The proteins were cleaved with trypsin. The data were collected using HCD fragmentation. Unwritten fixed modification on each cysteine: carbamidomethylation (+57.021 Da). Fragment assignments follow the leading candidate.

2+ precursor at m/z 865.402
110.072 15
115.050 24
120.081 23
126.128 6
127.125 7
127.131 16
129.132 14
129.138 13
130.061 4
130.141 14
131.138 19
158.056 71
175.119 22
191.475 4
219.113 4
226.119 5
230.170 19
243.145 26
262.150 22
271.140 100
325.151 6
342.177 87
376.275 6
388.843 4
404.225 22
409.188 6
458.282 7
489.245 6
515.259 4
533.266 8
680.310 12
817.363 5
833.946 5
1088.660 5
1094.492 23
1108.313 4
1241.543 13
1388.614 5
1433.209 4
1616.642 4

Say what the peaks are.
imm(F) (120.081); a1 (130.061); b1 (158.056); y1 (175.119); int(AF) (219.113); a2 (243.145); b2 (271.140); b3-NH3 (325.151); b3 (342.177); y4 (404.225); b4 (489.245); y5-H2O (515.259); y5 (533.266); y10 (1094.492); y12 (1388.614)

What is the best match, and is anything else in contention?
[+43.0058]-NIAFFSTNCVEGTAR - 0.99